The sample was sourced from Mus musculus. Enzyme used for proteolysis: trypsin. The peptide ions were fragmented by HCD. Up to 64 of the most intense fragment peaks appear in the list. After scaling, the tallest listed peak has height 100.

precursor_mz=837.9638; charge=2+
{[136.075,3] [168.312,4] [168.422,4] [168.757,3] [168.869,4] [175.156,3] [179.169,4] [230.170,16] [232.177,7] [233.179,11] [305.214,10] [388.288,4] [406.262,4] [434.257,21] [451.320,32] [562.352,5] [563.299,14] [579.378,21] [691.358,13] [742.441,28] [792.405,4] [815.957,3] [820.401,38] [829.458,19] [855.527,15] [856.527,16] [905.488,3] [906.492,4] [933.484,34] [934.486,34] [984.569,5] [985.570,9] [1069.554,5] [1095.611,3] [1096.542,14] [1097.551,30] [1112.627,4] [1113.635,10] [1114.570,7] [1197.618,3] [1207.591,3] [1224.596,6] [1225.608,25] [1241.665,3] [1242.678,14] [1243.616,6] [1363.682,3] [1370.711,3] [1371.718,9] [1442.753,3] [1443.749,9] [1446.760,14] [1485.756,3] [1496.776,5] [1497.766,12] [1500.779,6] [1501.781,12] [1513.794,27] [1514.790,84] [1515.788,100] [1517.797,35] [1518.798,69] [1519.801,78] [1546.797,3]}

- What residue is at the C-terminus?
  K, lysine.

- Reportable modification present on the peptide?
  Yes, record a TMTpro tag on the N-terminus and a TMTpro tag on K8.

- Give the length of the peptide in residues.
  Peptide length = 8 residues.

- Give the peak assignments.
  - 451.320: y1
- 579.378: y2
- 742.441: y3
- 855.527: y4
- 984.569: y5
- 1112.627: y6
- 1241.665: y7
- 434.257: b1
- 563.299: b2
- 691.358: b3
- 820.401: b4
- 933.484: b5
- 1096.542: b6
- 1224.596: b7
- 562.352: y2-NH3
- 406.262: a1
- 792.405: a4
- 905.488: a5
- 136.075: Imm-Y
- 305.214: cleaved tag
- 856.527: y4 isotope
- 934.486: b5 isotope

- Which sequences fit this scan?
  (tmtpro)-EEQELYQK(tmtpro) [0.99]

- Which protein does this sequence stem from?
  Unconventional myosin-VI (Myo6, Q64331), residues 491 to 498.